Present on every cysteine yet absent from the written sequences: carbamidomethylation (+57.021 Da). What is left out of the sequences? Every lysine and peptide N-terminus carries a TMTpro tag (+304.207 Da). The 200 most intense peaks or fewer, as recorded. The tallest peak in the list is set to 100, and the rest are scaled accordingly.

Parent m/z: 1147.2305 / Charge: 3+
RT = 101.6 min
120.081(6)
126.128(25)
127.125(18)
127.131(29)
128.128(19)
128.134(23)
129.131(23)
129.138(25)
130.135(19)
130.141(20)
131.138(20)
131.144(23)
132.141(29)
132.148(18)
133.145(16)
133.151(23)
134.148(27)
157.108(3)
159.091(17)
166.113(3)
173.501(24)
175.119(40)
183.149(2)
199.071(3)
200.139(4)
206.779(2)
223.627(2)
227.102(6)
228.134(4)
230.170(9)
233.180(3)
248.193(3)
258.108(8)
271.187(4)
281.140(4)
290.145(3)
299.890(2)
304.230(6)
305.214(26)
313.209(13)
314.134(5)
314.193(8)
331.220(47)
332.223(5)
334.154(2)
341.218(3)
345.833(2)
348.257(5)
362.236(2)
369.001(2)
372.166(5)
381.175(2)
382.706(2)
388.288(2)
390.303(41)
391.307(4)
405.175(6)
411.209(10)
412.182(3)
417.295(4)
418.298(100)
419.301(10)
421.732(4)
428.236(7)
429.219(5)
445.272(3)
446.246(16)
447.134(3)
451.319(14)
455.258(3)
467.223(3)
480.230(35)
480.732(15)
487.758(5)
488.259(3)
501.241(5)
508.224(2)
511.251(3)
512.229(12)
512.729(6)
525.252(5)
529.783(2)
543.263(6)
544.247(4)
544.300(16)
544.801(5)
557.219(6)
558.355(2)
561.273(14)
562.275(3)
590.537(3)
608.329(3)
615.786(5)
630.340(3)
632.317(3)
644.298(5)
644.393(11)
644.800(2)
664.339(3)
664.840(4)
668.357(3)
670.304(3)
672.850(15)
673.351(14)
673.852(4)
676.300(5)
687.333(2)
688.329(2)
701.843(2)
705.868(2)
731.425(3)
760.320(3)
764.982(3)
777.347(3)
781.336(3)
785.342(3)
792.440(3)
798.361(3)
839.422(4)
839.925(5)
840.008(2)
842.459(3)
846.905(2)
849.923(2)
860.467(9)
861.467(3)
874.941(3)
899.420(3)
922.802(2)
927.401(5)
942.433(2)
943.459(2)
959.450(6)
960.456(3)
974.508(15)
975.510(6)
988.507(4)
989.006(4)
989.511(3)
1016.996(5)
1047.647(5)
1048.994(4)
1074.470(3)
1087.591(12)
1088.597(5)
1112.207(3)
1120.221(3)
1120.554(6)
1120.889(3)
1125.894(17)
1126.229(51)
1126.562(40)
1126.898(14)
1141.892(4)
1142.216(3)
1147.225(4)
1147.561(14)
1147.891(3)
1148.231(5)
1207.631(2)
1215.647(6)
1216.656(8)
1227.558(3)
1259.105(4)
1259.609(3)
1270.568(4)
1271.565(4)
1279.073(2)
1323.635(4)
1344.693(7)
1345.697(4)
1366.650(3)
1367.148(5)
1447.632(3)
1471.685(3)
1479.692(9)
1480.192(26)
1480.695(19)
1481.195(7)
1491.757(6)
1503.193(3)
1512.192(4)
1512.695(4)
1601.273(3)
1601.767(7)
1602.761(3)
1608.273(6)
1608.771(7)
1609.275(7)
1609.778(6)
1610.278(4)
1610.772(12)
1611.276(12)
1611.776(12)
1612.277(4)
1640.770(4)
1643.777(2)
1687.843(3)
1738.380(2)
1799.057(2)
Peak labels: 418.298: b(1), 1126.229: parent-CH4SO+++ 13C, 331.220: y(2), 390.303: a(1), 1126.562: parent-CH4SO+++ 13C2, 175.119: y(1), 480.230: y(8)-CH4SO++, 127.131: reporter, 132.141: reporter, 134.148: reporter, 305.214: whole tag, 126.128: reporter, 129.138: reporter, 128.134: reporter, 131.144: reporter, 129.131: reporter, 133.151: reporter, 130.141: reporter, 131.138: reporter, 130.135: reporter, 128.128: reporter, 132.148: reporter, 127.125: reporter, 159.091: imm(W), 1125.894: parent-CH4SO+++, 133.145: reporter, 446.246: y(3), 974.508: b(6), 480.732: y(8)-CH4SO++ 13C, 1147.561: parent+++ 13C, 561.273: y(4), 1126.898: parent-CH4SO+++ 13C3, 313.209: y(2)-H2O, 1087.591: b(7), 512.229: y(8)++, 644.393: b(3), 419.301: b(1) 13C, 860.467: b(5), 314.193: y(2)-NH3, 258.108: int. QE, 1216.656: b(8) 13C, 1344.693: b(9), 428.236: y(3)-H2O, 1215.647: b(8), 120.081: imm(F), 975.510: b(6) 13C, 557.219: int. PESEN, 405.175: int. QEF, 543.263: y(4)-H2O, 959.450: y(8)-CH4SO, 1491.757: b(10), 512.729: y(8)++ 13C, 227.102: int. PE, 372.166: int. WAN, 332.223: y(2) 13C, 1088.597: b(7) 13C, 1148.231: parent+++ 13C3, 314.134: int. PES, 676.300: y(5), 429.219: y(3)-NH3, 1147.225: parent+++, 200.139: int. NL-CO, 228.134: int. NL, 391.307: a(1) 13C, 1345.697: b(9) 13C, 544.247: y(4)-NH3, 281.140: y(4)++, 670.304: int. PESENL, 341.218: int. NLI, 1503.193: y(26)-NH3++, 1147.891: parent+++ 13C2, 166.113: y(2)++, 760.320: y(6)-NH3, 777.347: y(6), 861.467: b(5) 13C, 731.425: b(4), 960.456: y(8)-CH4SO 13C, 562.275: y(4) 13C, 842.459: b(5)-H2O, 157.108: y(1)-H2O, 447.134: int. TDDD, 334.154: int. FW, 223.627: y(3)++
Plausible peptides:
#1 LPESENLQEFWANLIGGVDM(ox)VTDDDRR (0.99)
PTMs: oxidation on M20
Formula: C142[13C]7H232N38[15N]2O51S
Calculated monoisotopic mass: 3438.6686 Da
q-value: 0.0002
Protein match: Fatty acid synthase (Fasn, P12785)
Location: 13-39
Species: Rattus norvegicus
Neutral mass: 3438.670 Da
Order not fixed by the main ion series: P2-E3, W11-D19, M20-V21

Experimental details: The sample originates from Rattus norvegicus. The proteins were cleaved with trypsin. Spectra from Orbitrap Fusion, fragmentation method HCD.